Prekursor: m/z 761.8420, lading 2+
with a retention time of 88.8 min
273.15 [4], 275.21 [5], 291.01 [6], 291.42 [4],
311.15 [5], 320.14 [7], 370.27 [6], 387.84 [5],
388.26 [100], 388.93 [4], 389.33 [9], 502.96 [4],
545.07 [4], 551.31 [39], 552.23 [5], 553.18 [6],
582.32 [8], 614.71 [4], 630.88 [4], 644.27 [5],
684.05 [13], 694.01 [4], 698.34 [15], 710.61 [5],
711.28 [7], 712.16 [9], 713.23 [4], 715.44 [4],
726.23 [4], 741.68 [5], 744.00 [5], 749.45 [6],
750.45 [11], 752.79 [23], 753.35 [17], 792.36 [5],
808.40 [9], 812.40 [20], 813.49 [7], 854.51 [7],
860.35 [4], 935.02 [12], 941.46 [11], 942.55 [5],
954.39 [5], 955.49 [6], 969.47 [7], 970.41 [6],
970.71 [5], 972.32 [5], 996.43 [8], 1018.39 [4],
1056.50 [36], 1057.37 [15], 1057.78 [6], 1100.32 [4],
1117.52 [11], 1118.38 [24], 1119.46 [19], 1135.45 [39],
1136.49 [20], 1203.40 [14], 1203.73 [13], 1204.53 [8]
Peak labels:
- 388.26: y4
- 551.31: y5 +Y
- 698.34: y6 +F
- 812.40: y7 +N
- 941.46: y8 +E
- 1056.50: y9 +D
- 1203.73: y10 +F
- 684.05: y11++ +Y
- 320.14: b3 +VGY
- 582.32: b5 +FD
- 711.28: b6 +E
- 972.32: b8 +NF
- 1135.45: b9 +Y
- 273.15: y3-H2O
- 370.27: y4-H2O
- 808.40: b7-NH3
- 954.39: b8-H2O
- 955.49: b8-NH3
- 1117.52: b9-H2O
- 1118.38: b9-NH3
- 752.79: precursor-H2O++
- 552.23: y5 iso1
- 813.49: y7 iso1
- 942.55: y8 iso1
- 1057.37: y9 iso1
- 1119.46: b9-NH3 iso1
- 1136.49: b9 iso1
Best hit: VGYFDENFYPSGK
Match confidence: near certain
Close rivals: none
Calculated mass: 1521.6776 Da
Intensity explained: 67%
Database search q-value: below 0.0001
Source protein: Uncharacterized protein (AB1Y20_011097, A0AB34INB8)
Observed mass: 1521.669 Da
Residues the ladder does not order: V1-G2, P10-K13

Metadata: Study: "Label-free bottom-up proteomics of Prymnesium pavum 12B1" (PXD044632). Origin (species): Prymnesium parvum. Recorded for this sample: strain: 12B1; material: lyophilized cell pellet; extract: tryptic peptides (urea/SDS lysate). The proteins underwent trypsin digestion. Acquired on Orbitrap Fusion with CID. Fragment m/z values are accurate only to about 0.5.